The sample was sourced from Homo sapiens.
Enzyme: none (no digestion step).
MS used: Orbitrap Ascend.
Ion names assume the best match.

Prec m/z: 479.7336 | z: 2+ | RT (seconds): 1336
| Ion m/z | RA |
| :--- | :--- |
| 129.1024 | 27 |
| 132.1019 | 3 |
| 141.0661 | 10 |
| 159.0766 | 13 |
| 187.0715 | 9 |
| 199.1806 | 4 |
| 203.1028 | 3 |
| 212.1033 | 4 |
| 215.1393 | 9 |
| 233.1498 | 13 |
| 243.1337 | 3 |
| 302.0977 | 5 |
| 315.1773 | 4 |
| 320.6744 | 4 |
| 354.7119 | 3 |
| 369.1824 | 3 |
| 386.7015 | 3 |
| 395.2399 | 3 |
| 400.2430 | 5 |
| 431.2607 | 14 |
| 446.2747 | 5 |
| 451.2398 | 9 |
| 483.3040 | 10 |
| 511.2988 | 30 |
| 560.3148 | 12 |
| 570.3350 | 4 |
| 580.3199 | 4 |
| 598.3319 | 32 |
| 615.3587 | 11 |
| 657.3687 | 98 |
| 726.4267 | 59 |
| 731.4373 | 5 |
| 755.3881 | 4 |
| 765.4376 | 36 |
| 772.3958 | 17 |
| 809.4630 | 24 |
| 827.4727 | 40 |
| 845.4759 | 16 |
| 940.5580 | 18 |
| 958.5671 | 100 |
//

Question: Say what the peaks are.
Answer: y4 = 446.2747, y5 = 560.3148, y6 = 657.3687, y7 = 772.3958, y7(2+) = 386.7015, b2 = 187.0715, b3 = 302.0977, y6-NH3(2+) = 320.6744, a2 = 159.0766

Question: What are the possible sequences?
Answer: GEDPNSRLA
Reliability: 99%

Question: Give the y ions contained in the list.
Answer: y4, y5, y6 and y7.